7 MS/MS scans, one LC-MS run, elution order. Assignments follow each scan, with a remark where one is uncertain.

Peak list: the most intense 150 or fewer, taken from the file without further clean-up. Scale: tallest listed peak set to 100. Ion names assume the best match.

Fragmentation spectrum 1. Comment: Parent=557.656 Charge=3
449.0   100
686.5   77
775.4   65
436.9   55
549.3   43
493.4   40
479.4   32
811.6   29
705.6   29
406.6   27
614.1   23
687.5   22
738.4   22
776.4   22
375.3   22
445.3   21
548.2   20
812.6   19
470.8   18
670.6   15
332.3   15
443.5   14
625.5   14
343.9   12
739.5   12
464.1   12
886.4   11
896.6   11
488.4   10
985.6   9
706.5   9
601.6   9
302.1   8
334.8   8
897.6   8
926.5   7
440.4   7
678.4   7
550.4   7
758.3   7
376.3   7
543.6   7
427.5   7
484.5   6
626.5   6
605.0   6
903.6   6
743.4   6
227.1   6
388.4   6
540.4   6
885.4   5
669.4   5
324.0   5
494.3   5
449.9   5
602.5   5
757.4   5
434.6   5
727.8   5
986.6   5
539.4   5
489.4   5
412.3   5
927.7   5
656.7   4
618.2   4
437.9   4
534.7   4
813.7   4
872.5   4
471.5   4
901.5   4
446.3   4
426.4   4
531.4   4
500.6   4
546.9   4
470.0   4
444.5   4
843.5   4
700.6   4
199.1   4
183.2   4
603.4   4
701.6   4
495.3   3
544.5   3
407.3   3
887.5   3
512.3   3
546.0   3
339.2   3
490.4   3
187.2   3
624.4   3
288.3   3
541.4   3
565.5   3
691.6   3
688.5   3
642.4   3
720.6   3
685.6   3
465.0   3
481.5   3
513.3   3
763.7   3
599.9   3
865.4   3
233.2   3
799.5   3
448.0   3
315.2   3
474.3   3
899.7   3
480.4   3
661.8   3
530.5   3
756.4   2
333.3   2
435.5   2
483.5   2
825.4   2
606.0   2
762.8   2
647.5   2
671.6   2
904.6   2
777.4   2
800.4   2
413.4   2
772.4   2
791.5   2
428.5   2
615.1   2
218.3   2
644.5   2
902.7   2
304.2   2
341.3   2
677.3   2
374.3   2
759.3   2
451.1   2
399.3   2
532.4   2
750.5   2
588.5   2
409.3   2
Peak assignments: {"218.3": "y2", "332.3": "y3", "343.9": "y6^2+", "436.9": "b8^2+", "445.3": "y4", "446.3": "y4 isotope", "449.0": "y8^2+", "493.4": "b9^2+", "549.3": "b5", "550.4": "b5 isotope", "614.1": "b11^2+", "670.6": "b12^2+", "686.5": "y6", "687.5": "y6 isotope", "775.4": "b7", "776.4": "b7 isotope", "799.5": "y7", "872.5": "b8", "896.6": "y8", "897.6": "y8 isotope", "985.6": "b9", "986.6": "b9 isotope"}
Peptide matches: {"KGYSLPEPIQLLNAK": "99%"}
Explained intensity: 44% | Protein: Bifunctional ligase/repressor BirA (birA, P06709) | Protein's organism: Escherichia coli

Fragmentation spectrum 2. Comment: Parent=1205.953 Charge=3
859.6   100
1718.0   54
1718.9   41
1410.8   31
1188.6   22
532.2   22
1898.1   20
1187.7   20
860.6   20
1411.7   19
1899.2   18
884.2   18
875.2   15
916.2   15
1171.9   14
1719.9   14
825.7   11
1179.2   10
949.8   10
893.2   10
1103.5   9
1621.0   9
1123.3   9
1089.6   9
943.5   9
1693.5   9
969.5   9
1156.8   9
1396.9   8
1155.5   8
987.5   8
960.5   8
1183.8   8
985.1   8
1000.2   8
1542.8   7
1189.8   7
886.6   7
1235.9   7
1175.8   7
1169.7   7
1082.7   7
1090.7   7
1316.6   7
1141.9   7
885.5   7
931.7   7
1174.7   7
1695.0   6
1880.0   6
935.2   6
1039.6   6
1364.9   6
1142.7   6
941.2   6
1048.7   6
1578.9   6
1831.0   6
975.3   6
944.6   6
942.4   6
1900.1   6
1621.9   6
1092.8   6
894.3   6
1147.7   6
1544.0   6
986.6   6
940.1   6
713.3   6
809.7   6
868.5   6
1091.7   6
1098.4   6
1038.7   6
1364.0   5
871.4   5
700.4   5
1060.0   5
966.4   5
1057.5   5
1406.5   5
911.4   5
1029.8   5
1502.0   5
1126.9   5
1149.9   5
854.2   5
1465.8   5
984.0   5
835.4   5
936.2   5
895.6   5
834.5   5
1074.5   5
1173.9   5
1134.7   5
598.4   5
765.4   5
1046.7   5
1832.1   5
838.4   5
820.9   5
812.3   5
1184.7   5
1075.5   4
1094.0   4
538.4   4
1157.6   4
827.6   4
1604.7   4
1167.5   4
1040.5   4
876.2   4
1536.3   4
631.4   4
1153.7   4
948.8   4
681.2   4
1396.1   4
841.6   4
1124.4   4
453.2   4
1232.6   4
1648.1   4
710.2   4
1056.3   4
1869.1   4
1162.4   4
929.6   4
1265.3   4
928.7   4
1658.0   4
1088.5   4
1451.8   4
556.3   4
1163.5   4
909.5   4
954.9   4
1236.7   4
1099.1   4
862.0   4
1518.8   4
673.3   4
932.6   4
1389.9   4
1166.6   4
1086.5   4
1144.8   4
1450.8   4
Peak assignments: {"841.6": "b7", "859.6": "y15^2+", "916.2": "y16^2+", "969.5": "b8", "1103.5": "b20^2+", "1187.7": "b22^2+", "1396.9": "b12-NH3", "1410.8": "y12", "1411.7": "y12 isotope", "1621.0": "y14", "1621.9": "y14 isotope", "1718.0": "y15", "1718.9": "y15 isotope", "1831.0": "y16", "1832.1": "y16 isotope"}
Peptide matches: {"MPIEIEQKPAQ(deam)FATTVLPPIPANSFQLESDFR": "35%", "MPIEIEQKPAQFATTVLPPIPANSFQLESDFR picked at isotope +1": "20%", "MPIEIEQKPAQFATTVLPPIPAN(deam)SFQLESDFR": "10%", "MPIEIEQ(deam)KPAQFATTVLPPIPANSFQLESDFR": "10%", "another sequence or form": "25%"}

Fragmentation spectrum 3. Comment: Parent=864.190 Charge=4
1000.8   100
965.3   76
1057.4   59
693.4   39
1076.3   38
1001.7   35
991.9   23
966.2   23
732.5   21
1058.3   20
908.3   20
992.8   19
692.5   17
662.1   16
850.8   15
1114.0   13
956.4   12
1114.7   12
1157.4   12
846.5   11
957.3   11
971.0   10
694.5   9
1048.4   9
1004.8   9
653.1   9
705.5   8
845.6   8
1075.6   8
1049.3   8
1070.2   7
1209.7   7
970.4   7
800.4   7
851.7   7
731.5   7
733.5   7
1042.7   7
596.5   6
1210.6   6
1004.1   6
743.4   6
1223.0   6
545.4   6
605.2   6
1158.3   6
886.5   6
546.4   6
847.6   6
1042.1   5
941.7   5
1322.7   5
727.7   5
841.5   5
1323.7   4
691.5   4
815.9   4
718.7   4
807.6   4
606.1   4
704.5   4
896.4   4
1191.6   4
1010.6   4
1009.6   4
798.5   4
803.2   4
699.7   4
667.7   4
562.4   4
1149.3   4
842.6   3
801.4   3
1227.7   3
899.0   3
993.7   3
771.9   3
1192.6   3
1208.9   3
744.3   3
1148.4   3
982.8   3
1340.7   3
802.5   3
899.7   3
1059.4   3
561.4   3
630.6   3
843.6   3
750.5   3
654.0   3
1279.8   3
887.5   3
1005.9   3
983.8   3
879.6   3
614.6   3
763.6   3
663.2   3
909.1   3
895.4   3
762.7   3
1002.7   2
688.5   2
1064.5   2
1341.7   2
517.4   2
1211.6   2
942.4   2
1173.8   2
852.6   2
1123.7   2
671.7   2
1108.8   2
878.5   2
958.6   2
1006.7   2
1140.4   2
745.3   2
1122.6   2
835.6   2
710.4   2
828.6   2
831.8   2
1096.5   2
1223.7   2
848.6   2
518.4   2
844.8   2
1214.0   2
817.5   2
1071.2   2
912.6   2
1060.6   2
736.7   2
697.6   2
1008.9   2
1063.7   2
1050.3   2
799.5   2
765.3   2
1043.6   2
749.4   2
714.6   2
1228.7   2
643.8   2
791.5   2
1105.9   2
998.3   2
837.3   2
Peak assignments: {"705.5": "y19^3+ or a7", "732.5": "y6-NH3", "850.8": "y15^2+", "886.5": "y7", "887.5": "y7 isotope", "896.4": "b8", "908.3": "y16^2+", "965.3": "y17^2+", "1000.8": "y18^2+", "1057.4": "y19^2+", "1076.3": "y29^3+", "1114.0": "y20^2+", "1140.4": "b10", "1157.4": "y21^2+", "1340.7": "b12", "1341.7": "b12 isotope"}
Peptide matches: {"LDTNTSTYLMSLLAN(deam)DTLNIVASDHRPFTTK": "40%", "LDTNTSTYLMSLLANDTLN(deam)IVASDHRPFTTK": "35%", "LDTNTSTYLMSLLANDTLNIVASDHR(cit)PFTTK": "5%", "another sequence or form": "20%"}
Protein: Dihydropyrimidinase-related protein 5 (DPYSL5, Q9BPU6) | Protein's organism: Homo sapiens

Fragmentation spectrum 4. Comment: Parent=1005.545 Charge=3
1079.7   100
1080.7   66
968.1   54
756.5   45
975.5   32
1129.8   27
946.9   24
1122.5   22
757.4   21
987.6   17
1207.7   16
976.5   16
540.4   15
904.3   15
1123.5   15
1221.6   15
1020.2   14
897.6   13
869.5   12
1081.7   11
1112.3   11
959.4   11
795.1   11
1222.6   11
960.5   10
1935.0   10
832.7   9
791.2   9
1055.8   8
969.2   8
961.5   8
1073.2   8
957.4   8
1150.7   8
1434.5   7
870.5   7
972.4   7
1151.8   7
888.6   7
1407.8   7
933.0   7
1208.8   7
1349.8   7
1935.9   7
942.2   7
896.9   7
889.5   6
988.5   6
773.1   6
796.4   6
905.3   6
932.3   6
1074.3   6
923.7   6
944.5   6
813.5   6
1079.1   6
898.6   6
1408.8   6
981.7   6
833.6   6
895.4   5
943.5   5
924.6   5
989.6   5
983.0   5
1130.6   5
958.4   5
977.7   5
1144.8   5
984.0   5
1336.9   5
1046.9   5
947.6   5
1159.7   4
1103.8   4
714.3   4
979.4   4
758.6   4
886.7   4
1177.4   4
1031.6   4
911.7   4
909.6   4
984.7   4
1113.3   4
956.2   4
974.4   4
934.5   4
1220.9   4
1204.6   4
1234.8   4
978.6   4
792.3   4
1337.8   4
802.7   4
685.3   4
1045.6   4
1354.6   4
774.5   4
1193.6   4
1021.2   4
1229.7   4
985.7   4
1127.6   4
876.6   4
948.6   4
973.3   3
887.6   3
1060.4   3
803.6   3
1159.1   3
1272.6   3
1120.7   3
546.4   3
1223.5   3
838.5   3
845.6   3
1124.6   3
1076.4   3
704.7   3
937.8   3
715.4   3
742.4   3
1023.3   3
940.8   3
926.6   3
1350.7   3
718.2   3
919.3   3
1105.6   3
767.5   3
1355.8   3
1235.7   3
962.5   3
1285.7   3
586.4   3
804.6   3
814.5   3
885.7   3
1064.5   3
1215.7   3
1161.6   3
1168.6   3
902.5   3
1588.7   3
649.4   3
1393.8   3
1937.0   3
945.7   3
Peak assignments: {"540.4": "y10^2+", "546.4": "y5", "756.5": "y7", "757.4": "y7 isotope", "791.2": "b6", "792.3": "b6 isotope", "795.1": "b14-H2O^2+", "869.5": "y8", "870.5": "y8 isotope", "904.3": "b7", "905.3": "b7 isotope", "946.9": "y19^2+", "968.1": "b18^2+", "975.5": "b8", "976.5": "b8 isotope", "1020.2": "y20^2+", "1055.8": "y21^2+", "1073.2": "b20^2+", "1079.7": "y10", "1080.7": "y10 isotope", "1112.3": "y22^2+", "1122.5": "b9", "1123.5": "b9 isotope", "1129.8": "b21^2+", "1150.7": "y11", "1204.6": "b10-NH3", "1207.7": "y12", "1208.8": "y12 isotope", "1221.6": "b10", "1222.6": "b10 isotope", "1407.8": "y14", "1408.8": "y14 isotope", "1935.0": "b18", "1935.9": "b18 isotope"}
Peptide matches: {"EQYEQILAFVQGTVAEGAPIIPISAQLK picked at isotope +1": "85%", "another sequence or form": "15%"}
Explained intensity: 54%

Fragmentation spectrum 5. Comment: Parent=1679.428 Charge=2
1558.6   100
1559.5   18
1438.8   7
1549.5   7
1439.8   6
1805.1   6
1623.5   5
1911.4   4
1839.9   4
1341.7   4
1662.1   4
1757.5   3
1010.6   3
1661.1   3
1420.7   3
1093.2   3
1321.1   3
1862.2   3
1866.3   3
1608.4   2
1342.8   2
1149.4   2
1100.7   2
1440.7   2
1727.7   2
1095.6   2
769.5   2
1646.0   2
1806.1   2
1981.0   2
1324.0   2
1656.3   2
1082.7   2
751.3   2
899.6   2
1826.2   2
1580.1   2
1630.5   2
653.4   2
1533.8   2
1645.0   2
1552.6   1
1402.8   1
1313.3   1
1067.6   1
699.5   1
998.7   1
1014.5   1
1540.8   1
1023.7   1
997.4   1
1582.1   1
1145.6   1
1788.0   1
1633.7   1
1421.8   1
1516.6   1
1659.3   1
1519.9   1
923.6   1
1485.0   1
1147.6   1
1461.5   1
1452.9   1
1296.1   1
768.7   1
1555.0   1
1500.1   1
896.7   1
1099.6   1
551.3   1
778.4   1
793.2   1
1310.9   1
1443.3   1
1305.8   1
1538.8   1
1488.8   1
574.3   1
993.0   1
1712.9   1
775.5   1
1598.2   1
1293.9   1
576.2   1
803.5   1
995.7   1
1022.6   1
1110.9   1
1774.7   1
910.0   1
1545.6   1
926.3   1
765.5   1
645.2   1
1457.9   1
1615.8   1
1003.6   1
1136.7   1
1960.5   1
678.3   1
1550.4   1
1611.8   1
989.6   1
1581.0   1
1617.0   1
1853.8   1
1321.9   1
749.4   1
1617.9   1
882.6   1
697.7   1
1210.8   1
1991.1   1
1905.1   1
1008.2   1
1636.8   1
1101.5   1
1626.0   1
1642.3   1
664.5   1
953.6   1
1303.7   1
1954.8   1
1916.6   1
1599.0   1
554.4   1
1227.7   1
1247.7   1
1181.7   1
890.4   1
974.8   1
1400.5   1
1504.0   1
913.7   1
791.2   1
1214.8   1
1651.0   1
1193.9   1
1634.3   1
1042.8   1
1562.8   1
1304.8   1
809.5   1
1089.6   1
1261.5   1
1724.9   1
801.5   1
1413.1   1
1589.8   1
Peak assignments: {"1010.6": "b10", "1341.7": "b13", "1342.8": "b13 isotope", "1420.7": "b14-H2O", "1438.8": "b14", "1439.8": "b14 isotope", "1662.1": "b16-H2O", "1805.1": "y17", "1806.1": "y17 isotope"}
Peptide matches: {"LQPPSGTELSPFSPIQPPAAITQVMLLANPLK picked at isotope +2": "80%", "another sequence or form": "20%"}

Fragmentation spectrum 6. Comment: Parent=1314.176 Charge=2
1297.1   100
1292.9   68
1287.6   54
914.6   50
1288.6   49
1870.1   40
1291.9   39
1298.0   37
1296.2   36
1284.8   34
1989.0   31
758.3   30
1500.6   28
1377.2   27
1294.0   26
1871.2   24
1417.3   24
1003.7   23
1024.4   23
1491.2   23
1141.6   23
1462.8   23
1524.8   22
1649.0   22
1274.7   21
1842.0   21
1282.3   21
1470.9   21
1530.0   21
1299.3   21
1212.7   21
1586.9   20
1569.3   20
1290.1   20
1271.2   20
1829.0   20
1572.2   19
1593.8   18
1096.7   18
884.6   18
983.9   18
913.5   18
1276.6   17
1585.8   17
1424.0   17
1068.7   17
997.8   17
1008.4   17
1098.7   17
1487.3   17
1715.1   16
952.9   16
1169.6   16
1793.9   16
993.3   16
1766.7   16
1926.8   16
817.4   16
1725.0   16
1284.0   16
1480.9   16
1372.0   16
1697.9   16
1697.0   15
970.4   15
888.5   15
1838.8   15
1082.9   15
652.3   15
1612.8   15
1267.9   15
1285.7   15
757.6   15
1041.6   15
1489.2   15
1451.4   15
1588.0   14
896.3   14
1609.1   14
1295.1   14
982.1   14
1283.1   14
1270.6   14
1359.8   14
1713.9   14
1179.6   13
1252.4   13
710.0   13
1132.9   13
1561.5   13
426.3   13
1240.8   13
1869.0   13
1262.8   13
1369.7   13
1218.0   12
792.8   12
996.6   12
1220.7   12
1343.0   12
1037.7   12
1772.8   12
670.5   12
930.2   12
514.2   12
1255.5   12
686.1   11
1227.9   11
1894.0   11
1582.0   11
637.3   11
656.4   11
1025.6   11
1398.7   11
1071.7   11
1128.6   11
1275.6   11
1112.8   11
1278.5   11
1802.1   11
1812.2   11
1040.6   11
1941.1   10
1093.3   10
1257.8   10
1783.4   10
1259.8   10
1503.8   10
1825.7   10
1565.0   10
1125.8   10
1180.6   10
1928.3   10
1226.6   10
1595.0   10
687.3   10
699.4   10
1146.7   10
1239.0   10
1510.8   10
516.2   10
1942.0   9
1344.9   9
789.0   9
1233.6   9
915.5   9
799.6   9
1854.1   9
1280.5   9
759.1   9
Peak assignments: {"514.2": "b4", "799.6": "b7", "888.5": "y8", "913.5": "b8", "1024.4": "b9-NH3", "1025.6": "b9-NH3 isotope", "1041.6": "b9", "1098.7": "b10", "1284.8": "b11", "1285.7": "b11 isotope", "1530.0": "y13", "1586.9": "y14", "1588.0": "y14 isotope", "1593.8": "b14-H2O", "1595.0": "b14-H2O isotope", "1829.0": "y16", "1869.0": "b16"}
Peptide matches: {"RVEESVVNQGWITLQEAGIN(deam)LDR": "15%", "RVEESVVNQGWITLQ(deam)EAGINLDR": "10%", "RVEESVVN(deam)QGWITLQEAGINLDR": "10%", "RVEESVVNQGWITLQEAGINLDR picked at isotope +1": "10%", "another sequence or form": "55%"}

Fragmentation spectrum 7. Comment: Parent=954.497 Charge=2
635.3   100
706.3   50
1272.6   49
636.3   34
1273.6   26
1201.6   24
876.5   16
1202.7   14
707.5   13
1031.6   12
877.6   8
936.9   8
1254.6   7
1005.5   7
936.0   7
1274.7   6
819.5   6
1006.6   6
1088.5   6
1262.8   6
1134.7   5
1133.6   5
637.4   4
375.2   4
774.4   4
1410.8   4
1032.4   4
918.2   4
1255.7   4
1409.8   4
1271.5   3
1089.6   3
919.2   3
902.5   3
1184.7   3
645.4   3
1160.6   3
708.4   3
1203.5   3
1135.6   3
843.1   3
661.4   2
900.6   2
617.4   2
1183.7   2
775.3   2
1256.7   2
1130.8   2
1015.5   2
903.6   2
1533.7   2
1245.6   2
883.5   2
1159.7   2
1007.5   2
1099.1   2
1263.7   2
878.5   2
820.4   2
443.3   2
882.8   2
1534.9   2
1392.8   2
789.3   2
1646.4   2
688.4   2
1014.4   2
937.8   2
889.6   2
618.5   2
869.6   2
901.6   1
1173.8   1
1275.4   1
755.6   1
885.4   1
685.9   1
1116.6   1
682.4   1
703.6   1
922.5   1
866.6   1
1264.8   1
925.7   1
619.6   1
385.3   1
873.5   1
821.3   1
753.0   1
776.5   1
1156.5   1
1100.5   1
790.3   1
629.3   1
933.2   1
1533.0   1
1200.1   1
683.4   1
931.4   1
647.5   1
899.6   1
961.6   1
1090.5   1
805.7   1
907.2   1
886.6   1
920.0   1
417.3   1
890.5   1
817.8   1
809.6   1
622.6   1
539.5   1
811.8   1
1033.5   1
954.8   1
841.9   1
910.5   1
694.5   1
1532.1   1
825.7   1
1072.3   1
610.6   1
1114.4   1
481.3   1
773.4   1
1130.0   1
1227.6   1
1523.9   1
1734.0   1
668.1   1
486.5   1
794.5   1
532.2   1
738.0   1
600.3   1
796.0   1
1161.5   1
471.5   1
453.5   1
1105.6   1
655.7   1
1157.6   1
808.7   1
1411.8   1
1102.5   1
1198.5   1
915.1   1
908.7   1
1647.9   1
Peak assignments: {"375.2": "y3", "635.3": "y5", "636.3": "y5 isotope", "645.4": "b6", "706.3": "y6", "707.5": "y6 isotope", "774.4": "b7", "775.3": "b7 isotope", "819.5": "y7", "820.4": "y7 isotope", "876.5": "y8", "877.6": "y8 isotope", "883.5": "y15^2+", "1005.5": "y9", "1015.5": "b9-NH3", "1134.7": "y10", "1135.6": "y10 isotope", "1184.7": "b11-H2O", "1202.7": "b11", "1203.5": "b11 isotope", "1245.6": "y11-H2O", "1273.6": "b12", "1274.7": "b12 isotope", "1410.8": "y12", "1411.8": "y12 isotope", "1533.7": "b14", "1534.9": "b14 isotope"}
Peptide matches: {"AALELFEQ(deam)EGLAPYLSR": "85%", "AALELFEQEGLAPYLSR picked at isotope +1": "5%"}
Explained intensity: 52% | Protein: Bifunctional ligase/repressor BirA (birA, P06709) | Protein's organism: Escherichia coli

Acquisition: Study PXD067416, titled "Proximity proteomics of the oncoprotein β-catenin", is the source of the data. Organism: Homo sapiens. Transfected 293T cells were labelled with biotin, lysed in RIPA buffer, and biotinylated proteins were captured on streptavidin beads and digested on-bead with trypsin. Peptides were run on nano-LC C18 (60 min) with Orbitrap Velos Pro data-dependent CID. Sample conditions: strain: HEK293T; material: cells, streptavidin pull-down of biotinylated proteins; treatment: biotin; dose: 50 µM biotin; time: 18 h biotin labelling; medium: DMEM with 10% fetal bovine serum. The protease here was trypsin. Mass spectrometer: LTQ Orbitrap Velos. Fragmentation method: CID. Expect fragment mass errors of up to 0.5 m/z.